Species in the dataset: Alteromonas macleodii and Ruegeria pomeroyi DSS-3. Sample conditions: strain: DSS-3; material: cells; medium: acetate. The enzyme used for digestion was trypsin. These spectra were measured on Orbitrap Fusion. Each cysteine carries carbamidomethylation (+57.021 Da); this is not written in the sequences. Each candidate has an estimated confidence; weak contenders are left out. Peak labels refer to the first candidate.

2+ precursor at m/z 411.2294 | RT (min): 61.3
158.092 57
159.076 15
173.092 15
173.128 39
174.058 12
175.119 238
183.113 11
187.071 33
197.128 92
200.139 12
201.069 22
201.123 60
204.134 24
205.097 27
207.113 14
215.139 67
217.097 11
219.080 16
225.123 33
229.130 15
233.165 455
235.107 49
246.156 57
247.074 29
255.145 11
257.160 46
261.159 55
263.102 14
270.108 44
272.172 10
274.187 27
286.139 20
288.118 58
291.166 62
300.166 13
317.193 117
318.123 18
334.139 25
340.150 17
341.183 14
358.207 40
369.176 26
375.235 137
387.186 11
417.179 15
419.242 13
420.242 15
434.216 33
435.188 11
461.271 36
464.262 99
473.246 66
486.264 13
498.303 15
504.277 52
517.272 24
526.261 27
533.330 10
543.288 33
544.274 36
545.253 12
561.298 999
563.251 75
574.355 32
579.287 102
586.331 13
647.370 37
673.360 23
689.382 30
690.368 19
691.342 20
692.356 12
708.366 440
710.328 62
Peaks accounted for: {"y(1)-17": 158.092, "int. GE-28": 159.076, "int. TV-28": 173.128, "y(1)": 175.119, "int. TV-18": 183.113, "int. GE": 187.071, "int. TV": 201.123, "int. FG": 205.097, "a(2)": 233.165, "y(2)-17": 257.160, "b(2)": 261.159, "int. GET-18": 270.108, "y(2)": 274.187, "int. GET": 288.118, "int. FGE": 334.139, "y(3)-17": 358.207, "y(3)": 375.235, "int. GETV": 387.186, "int. FGET": 435.188, "y(4)-18": 486.264, "y(4)": 504.277, "y(5)-18": 543.288, "y(5)-17": 544.274, "y(5)": 561.298, "y(6)-17": 691.342, "y(6)": 708.366}
Proposed sequence: LFGETVR 99%
Mods: none; Chemical formula: C37H60N10O11; Theoretical neutral mass: 820.4443 Da; Precursor mass error: -0.1 ppm; Bonds covered: 6 of 6; Organism: Ruegeria pomeroyi; Measured neutral mass: 820.444 Da; Order not shown by the fragments: none
Likely also present: MDLGISGK/2 at m/z 410.72, with y(2) 204.134, b(2) 247.074, y(3) 291.166, b(4) 417.179, y(5) 461.271, y(6) 574.355, y(7) 689.382